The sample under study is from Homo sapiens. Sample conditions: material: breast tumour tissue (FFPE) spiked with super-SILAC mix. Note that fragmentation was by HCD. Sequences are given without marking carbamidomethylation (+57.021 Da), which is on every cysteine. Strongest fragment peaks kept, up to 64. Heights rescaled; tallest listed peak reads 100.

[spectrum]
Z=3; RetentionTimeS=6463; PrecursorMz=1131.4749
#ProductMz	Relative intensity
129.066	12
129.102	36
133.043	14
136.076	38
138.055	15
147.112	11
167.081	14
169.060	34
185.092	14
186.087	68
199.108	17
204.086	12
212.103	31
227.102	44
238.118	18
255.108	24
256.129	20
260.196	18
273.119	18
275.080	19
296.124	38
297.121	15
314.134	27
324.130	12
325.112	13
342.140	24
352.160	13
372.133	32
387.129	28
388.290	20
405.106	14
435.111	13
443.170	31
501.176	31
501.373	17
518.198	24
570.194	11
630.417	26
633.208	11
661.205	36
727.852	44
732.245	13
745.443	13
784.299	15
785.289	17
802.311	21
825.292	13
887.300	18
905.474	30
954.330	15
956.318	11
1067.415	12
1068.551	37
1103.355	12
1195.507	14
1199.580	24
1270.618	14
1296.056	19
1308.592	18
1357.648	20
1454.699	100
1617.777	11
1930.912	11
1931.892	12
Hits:
1) GQSSPNCAPECNCPESYPSAMYCDELKLK | high
Elemental formula: C139H214N38O51S5
Error: +3.1 ppm
Explained intensity: 75%
Backbone bonds with an ion: 15 of 28
Order not fixed by the main ion series: G1-Q2, S4-A8, P9-S16, M21-Y22
Annotated peaks: 129.102: y1-18; 133.043: imm(C(cam)); 136.076: imm(Y); 147.112: y1; 167.081: int(SP-18); 169.060: b2-17; 185.092: int(SP); 186.087: b2; 199.108: int(PE-28); 212.103: int(PN); 227.102: int(PE); 238.118: int(PSA-18); 255.108: b3-18; 256.129: int(PSA); 260.196: y2; 273.119: b3; 275.080: int(NC); 296.124: int(PES-18); 314.134: int(PES); 342.140: b4-18; 372.133: int(PNC); 388.290: y3; 405.106: int(CDE); 435.111: int(CNC); 443.170: int(PNCA); 501.176: int(PECN); 501.373: y4; 630.417: y5; 661.205: int(PECNC); 727.852: y12(2+); 745.443: y6; 784.299: b8-18; 785.289: b8-17; 802.311: b8; 905.474: y7; 1199.580: y9; 1270.618: y10; 1296.056: y21(2+); 1357.648: y11; 1454.699: y12; 1617.777: y13